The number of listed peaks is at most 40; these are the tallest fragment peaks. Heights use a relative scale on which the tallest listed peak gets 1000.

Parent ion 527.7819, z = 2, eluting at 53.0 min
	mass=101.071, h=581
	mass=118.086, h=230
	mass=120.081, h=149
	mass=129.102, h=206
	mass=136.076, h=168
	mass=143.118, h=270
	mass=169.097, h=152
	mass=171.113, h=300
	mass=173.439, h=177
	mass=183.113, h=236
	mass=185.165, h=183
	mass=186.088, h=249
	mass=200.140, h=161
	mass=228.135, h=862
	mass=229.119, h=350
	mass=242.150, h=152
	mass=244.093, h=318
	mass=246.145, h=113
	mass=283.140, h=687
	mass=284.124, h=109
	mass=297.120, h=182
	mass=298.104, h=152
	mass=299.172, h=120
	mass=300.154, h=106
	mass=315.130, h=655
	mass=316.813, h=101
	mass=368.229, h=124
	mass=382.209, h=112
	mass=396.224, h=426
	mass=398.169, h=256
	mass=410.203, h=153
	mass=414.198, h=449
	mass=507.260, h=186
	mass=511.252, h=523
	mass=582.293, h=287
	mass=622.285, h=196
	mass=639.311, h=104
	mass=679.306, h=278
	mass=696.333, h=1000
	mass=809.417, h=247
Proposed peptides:
1. VAQDPANLQV 99%
Error: +3.6 ppm
Intensity explained: 68%
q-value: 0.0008
Organism: Homo sapiens
Precursor neutral mass: 1053.549 Da
Assignments: 696.333: b7; 228.135: y2-H2O; 283.140: internal-PAN; 315.130: internal-AQD; 101.071: imm(Q); 511.252: b5; 414.198: b4; 396.224: internal-PANL; 229.119: y2-NH3; 171.113: b2; 582.293: b6; 679.306: b7-NH3; 143.118: a2; 398.169: internal-DPAN; 809.417: b8; 118.086: y1; 299.172: b3; 246.145: y2; 284.124: internal-DPA

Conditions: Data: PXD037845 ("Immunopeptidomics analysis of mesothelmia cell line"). Sample: Homo sapiens. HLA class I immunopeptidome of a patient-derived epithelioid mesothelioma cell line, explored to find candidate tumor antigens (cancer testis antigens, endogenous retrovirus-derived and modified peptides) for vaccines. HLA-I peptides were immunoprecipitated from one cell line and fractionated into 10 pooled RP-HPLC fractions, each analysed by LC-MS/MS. No digest: the peptides were measured without adding a protease. Data acquired on Orbitrap Fusion.